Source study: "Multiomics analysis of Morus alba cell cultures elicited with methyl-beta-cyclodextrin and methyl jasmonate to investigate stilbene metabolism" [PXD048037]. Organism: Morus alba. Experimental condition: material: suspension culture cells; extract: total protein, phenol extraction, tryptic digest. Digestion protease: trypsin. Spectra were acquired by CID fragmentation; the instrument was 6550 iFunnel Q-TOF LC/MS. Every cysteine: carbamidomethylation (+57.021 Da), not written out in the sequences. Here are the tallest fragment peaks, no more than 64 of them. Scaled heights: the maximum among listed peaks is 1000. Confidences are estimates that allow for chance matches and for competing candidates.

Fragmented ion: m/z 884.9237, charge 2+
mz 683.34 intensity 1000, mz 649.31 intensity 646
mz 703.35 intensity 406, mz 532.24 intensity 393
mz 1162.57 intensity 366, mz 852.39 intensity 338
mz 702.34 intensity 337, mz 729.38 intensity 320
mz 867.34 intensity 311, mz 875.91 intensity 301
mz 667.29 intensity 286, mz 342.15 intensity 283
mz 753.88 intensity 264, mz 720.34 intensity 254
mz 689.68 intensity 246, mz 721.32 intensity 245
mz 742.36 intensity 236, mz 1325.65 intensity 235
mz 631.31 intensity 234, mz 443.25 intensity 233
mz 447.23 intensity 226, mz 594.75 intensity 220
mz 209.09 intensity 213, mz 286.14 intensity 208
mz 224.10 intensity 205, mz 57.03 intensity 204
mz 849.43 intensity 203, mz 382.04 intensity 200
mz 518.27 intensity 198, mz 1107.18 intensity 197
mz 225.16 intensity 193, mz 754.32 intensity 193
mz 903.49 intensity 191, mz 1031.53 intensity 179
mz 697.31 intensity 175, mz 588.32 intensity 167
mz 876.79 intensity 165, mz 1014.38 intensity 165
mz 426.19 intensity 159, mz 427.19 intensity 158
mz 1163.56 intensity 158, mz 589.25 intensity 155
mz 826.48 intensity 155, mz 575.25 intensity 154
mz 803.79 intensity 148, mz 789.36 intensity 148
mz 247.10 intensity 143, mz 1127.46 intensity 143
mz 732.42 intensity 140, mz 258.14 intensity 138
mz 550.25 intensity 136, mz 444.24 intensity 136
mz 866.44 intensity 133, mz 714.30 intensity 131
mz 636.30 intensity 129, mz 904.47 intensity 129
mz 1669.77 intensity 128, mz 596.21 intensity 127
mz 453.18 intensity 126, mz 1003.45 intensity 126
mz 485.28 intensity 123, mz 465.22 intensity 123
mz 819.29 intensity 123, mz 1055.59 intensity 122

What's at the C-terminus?
K (lysine).

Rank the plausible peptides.
VGEGTYMQSLDGSSPIK, 0.99

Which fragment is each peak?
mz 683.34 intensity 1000 n/a, mz 649.31 intensity 646 n/a
mz 703.35 intensity 406 y7, mz 532.24 intensity 393 n/a
mz 1162.57 intensity 366 y11, mz 852.39 intensity 338 n/a
mz 702.34 intensity 337 n/a, mz 729.38 intensity 320 n/a
mz 867.34 intensity 311 n/a, mz 875.91 intensity 301 prec-H2O++
mz 667.29 intensity 286 n/a, mz 342.15 intensity 283 n/a
mz 753.88 intensity 264 n/a, mz 720.34 intensity 254 n/a
mz 689.68 intensity 246 n/a, mz 721.32 intensity 245 n/a
mz 742.36 intensity 236 y14++, mz 1325.65 intensity 235 y12
mz 631.31 intensity 234 n/a, mz 443.25 intensity 233 n/a
mz 447.23 intensity 226 n/a, mz 594.75 intensity 220 n/a
mz 209.09 intensity 213 n/a, mz 286.14 intensity 208 b3
mz 224.10 intensity 205 n/a, mz 57.03 intensity 204 n/a
mz 849.43 intensity 203 n/a, mz 382.04 intensity 200 n/a
mz 518.27 intensity 198 n/a, mz 1107.18 intensity 197 n/a
mz 225.16 intensity 193 n/a, mz 754.32 intensity 193 n/a
mz 903.49 intensity 191 y9, mz 1031.53 intensity 179 y10
mz 697.31 intensity 175 n/a, mz 588.32 intensity 167 y6
mz 876.79 intensity 165 n/a, mz 1014.38 intensity 165 n/a
mz 426.19 intensity 159 b5-H2O, mz 427.19 intensity 158 n/a
mz 1163.56 intensity 158 n/a, mz 589.25 intensity 155 n/a
mz 826.48 intensity 155 n/a, mz 575.25 intensity 154 n/a
mz 803.79 intensity 148 n/a, mz 789.36 intensity 148 n/a
mz 247.10 intensity 143 n/a, mz 1127.46 intensity 143 n/a
mz 732.42 intensity 140 n/a, mz 258.14 intensity 138 a3
mz 550.25 intensity 136 n/a, mz 444.24 intensity 136 n/a
mz 866.44 intensity 133 n/a, mz 714.30 intensity 131 n/a
mz 636.30 intensity 129 n/a, mz 904.47 intensity 129 n/a
mz 1669.77 intensity 128 y16, mz 596.21 intensity 127 n/a
mz 453.18 intensity 126 n/a, mz 1003.45 intensity 126 n/a
mz 485.28 intensity 123 n/a, mz 465.22 intensity 123 n/a
mz 819.29 intensity 123 n/a, mz 1055.59 intensity 122 n/a

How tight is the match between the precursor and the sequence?
Calc. m/z 884.9247, error -1.2 ppm.